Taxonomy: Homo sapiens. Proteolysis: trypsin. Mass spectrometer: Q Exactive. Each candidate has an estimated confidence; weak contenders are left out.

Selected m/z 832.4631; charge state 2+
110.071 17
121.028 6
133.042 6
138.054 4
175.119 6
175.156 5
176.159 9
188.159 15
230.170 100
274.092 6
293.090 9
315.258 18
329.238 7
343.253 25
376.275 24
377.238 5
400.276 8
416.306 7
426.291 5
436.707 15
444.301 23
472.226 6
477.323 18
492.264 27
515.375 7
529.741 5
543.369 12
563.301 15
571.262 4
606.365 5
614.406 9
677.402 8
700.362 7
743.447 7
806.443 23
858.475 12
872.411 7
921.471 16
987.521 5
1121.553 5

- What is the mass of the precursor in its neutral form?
  Mass (neutral) 1662.912 Da, computed as (m/z − 1.00728) × 2.

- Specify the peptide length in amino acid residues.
  The peptide has 11 residues.

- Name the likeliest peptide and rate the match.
  (+229.16)-LTVAEN(+0.98)EAETK(+229.16) (confidence 99%)

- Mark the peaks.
  230.170: tag ion
315.258: a1+
343.253: b1+
376.275: y1+
416.306: a2+
426.291: b2-H2O+
444.301: b2+
477.323: y2+
515.375: a3+
543.369: b3+
606.365: y3+
614.406: b4+
677.402: y4+
743.447: b5+
806.443: y5+
858.475: b6+
921.471: y6+
987.521: b7+
1121.553: y8+